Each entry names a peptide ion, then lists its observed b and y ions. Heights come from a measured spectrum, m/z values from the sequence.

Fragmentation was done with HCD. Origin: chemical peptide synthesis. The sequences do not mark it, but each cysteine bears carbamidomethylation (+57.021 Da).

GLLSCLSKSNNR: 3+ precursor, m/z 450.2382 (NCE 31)
171.11  24 = b2;
175.12  13 = y1;
284.20  1 = b3;
289.16  3 = y2;
309.67  2 = y5^2+;
353.19  5 = y6^2+;
403.20  6 = y3;
409.73  10 = y7^2+;
489.74  37 = y8^2+;
490.24  48 = y4;
533.26  100 = y9^2+;
589.80  82 = y10^2+;
618.33  19 = y5;
646.34  1 = y11^2+;
705.36  52 = y6;
818.45  24 = y7;
978.48  7 = y8;
1065.51  2 = y9

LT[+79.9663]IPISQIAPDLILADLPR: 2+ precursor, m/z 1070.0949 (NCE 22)
272.17  6 = y2;
385.26  4 = y3;
500.28  4 = y4;
571.32  5 = y5;
618.33  3 = b5;
684.40  8 = y6;
797.49  2 = y7;
833.42  1 = b7;
866.50  100 = y16^2+;
910.57  2 = y8;
923.05  9 = y17^2+;
946.50  4 = b8;
1017.54  5 = b9;
1122.65  43 = y10;
1193.69  32 = y11;
1306.77  10 = y12;
1434.83  4 = y13;
1455.79  2 = b13;
1521.86  7 = y14;
1732.00  4 = y16

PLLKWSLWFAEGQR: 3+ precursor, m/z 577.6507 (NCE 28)
175.12  4 = y1;
211.14  16 = b2;
245.12  1 = y4^2+;
280.64  3 = y5^2+;
303.18  2 = y2;
319.70  1 = b5^2+;
324.23  6 = b3;
354.18  12 = y6^2+;
360.20  27 = y3;
419.76  6 = b7^2+;
447.22  7 = y7^2+;
452.32  4 = b4;
489.24  42 = y4;
512.80  17 = b8^2+;
560.28  100 = y5;
586.34  12 = b9^2+;
621.86  4 = b10^2+;
638.40  3 = b5;
686.38  2 = b11^2+;
704.36  5 = y11^2+;
707.35  83 = y6;
725.43  3 = b6;
760.90  14 = y12^2+;
817.45  8 = y13^2+;
838.52  21 = b7;
893.43  21 = y7;
1006.51  3 = y8;
1024.60  19 = b8;
1093.54  3 = y9;
1171.67  2 = b9;
1279.62  3 = y10

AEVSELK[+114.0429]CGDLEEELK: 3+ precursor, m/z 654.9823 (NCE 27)
147.11  12 = y1;
201.09  100 = b2;
260.20  16 = y2;
300.16  15 = b3;
380.71  2 = y6^2+;
387.19  4 = b4;
389.24  7 = y3;
516.24  5 = b8^2+;
518.28  14 = y4;
546.75  10 = y9^2+;
629.31  6 = b6;
647.32  21 = y5;
667.82  48 = y10^2+;
724.36  42 = y11^2+;
760.41  18 = y6;
788.88  14 = y12^2+;
832.40  85 = y13^2+;
871.45  5 = b7;
875.44  12 = y7;
881.93  82 = y14^2+;
932.46  44 = y8;
946.45  6 = y15^2+;
1092.49  67 = y9;
1334.63  13 = y10;
1447.71  3 = y11

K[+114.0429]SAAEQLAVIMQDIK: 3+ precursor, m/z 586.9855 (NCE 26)
147.11  7 = y1;
260.20  8 = y2;
301.15  3 = b5^2+;
317.67  2 = y5^2+;
365.18  22 = b6^2+;
374.21  11 = y6^2+;
375.22  7 = y3;
401.21  3 = b3;
421.72  51 = b7^2+;
423.74  10 = y7^2+;
457.24  52 = b8^2+;
459.26  4 = y8^2+;
472.25  6 = b4;
503.28  16 = y4;
506.77  25 = b9^2+;
563.32  7 = b10^2+;
601.29  14 = b5;
634.32  67 = y5;
729.35  77 = b6;
747.41  100 = y6;
842.44  26 = b7;
846.48  91 = y7;
913.47  41 = b8;
917.51  53 = y8;
1012.54  22 = b9;
1030.60  9 = y9;
1125.63  3 = b10

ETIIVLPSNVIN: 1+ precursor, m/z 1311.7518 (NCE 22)
457.27  3 = b4;
556.33  14 = b5;
643.34  100 = y6;
669.42  21 = b6;
756.43  29 = y7;
766.47  1 = b7;
853.50  2 = b8;
855.49  9 = y8;
967.55  4 = b9;
968.58  3 = y9;
1066.61  32 = b10;
1179.70  15 = b11

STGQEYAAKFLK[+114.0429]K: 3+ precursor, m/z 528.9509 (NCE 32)
147.11  6 = y1;
189.09  21 = b2;
389.25  15 = y2;
424.77  2 = y6^2+;
460.29  5 = y7^2+;
502.33  7 = y3;
541.82  13 = y8^2+;
606.34  21 = y9^2+;
649.40  18 = y4;
670.37  15 = y10^2+;
698.88  100 = y11^2+;
749.41  8 = y12^2+;
777.50  10 = y5;
848.54  13 = y6;
919.57  15 = y7;
1082.64  10 = y8;
1211.68  8 = y9

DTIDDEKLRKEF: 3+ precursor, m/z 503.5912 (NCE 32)
166.09  4 = y1;
217.08  19 = b2;
410.76  6 = y6^2+;
423.22  4 = y3;
445.19  1 = b4;
475.28  23 = y7^2+;
532.79  29 = y8^2+;
579.32  7 = y4;
590.30  100 = y9^2+;
646.85  81 = y10^2+;
672.34  2 = b11^2+;
692.41  13 = y5;
697.37  5 = y11^2+;
820.50  6 = y6;
949.55  3 = y7;
1064.57  3 = y8;
1179.60  3 = y9

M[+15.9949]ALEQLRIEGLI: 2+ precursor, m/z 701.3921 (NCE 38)
132.10  25 = y1;
219.08  100 = b2;
245.19  12 = y2;
302.21  1 = y3;
332.16  70 = b3;
429.73  11 = b7^2+;
461.21  7 = b4;
486.27  2 = b8^2+;
550.79  1 = b9^2+;
579.30  3 = b10^2+;
589.27  2 = b5;
700.44  28 = y6;
813.52  24 = y7;
858.45  9 = b7;
941.58  40 = y8;
971.53  2 = b8;
1070.62  77 = y9;
1100.58  4 = b9;
1157.60  14 = b10;
1183.70  45 = y10;
1254.74  13 = y11;
1270.68  2 = b11

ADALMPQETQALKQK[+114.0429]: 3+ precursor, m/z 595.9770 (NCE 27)
187.07  11 = b2;
258.11  24 = b3;
261.16  6 = y1;
371.19  15 = b4;
389.21  5 = y2;
502.23  7 = b5;
517.31  10 = y3;
594.32  2 = y9^2+;
630.39  7 = y4;
642.85  100 = y10^2+;
699.36  4 = b13^2+;
701.43  7 = y5;
708.37  32 = y11^2+;
764.91  4 = y12^2+;
800.43  5 = y13^2+;
829.49  4 = y6;
930.54  6 = y7;
1059.58  6 = y8;
1187.64  1 = y9;
1284.69  4 = y10

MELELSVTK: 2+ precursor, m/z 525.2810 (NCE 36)
147.11  17 = y1;
248.16  61 = y2;
261.09  100 = b2;
347.23  26 = y3;
374.17  11 = b3;
434.26  49 = y4;
503.22  3 = b4;
547.34  51 = y5;
676.39  45 = y6;
789.47  75 = y7;
918.51  28 = y8

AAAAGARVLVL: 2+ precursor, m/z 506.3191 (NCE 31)
132.10  89 = y1;
143.08  65 = b2;
214.12  65 = b3;
231.17  31 = y2;
285.16  12 = b4;
334.70  7 = b8^2+;
391.24  7 = b9^2+;
569.32  6 = b7;
668.38  28 = b8;
670.46  14 = y6;
727.48  100 = y7;
781.47  71 = b9;
798.52  61 = y8;
869.56  72 = y9;
880.54  31 = b10